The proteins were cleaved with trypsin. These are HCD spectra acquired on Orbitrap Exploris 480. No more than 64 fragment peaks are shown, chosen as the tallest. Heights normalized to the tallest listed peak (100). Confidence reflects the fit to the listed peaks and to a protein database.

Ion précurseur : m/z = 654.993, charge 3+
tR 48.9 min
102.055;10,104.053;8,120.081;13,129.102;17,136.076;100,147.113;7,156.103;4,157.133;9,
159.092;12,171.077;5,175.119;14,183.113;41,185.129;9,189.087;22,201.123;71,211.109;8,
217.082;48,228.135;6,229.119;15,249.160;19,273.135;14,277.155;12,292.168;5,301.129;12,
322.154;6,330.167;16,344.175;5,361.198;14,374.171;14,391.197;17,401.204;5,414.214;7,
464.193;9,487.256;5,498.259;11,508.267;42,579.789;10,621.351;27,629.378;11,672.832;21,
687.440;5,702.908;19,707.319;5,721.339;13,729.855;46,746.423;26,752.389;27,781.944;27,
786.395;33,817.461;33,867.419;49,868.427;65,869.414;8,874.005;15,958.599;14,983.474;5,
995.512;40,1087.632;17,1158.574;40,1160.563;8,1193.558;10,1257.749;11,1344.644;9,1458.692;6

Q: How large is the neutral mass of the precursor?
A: 1961.957 Da; that is (m/z − 1.00728) times 3.

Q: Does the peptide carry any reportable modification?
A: No, there is none to report.

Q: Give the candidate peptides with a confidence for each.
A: EVYLNWYKDMLFWR
How sure: 99%
Not ruled out: nothing close

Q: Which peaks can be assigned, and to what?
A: {"immonium Y": 136.08, "a(2)": 201.12, "y(6)": 867.42, "y(10)^2+": 729.86, "y(3)": 508.27, "y(7)": 995.51, "y(8)": 1158.57, "y(11)^2+": 786.40, "y(5)": 752.39, "y(4)": 621.35, "y(9)^2+": 672.83, "int(YL-28)": 249.16, "int(YLN)": 391.20, "b(2)": 229.12, "y(2)": 361.20, "b(3)-18": 374.17, "y(1)": 175.12, "int(NW-28)": 273.14, "immonium F": 120.08, "y(10)-17^2+": 721.34, "int(YL)": 277.16, "immonium W": 159.09, "int(NW)": 301.13, "y(7)^2+": 498.26, "a(1)": 102.06, "b(9)-18": 1193.56, "y(8)^2+": 579.79, "y(9)": 1344.64, "int(NWY)": 464.19, "immonium M": 104.05, "b(2)-18": 211.11, "int(LNW)": 414.21, "int(LN)": 228.14, "y(10)": 1458.69, "y(2)-17": 344.18, "b(4)-18": 487.26, "int(YK)": 292.17}
Likely also present: SEIAASFGIESALKELGLK, 3+, precursor 655.03. Ions: y(1) 147.11, b(2) 217.08, b(3) 330.17, b(4) 401.20, y(6) 687.44, y(9) 958.60, y(10) 1087.63, y(12) 1257.75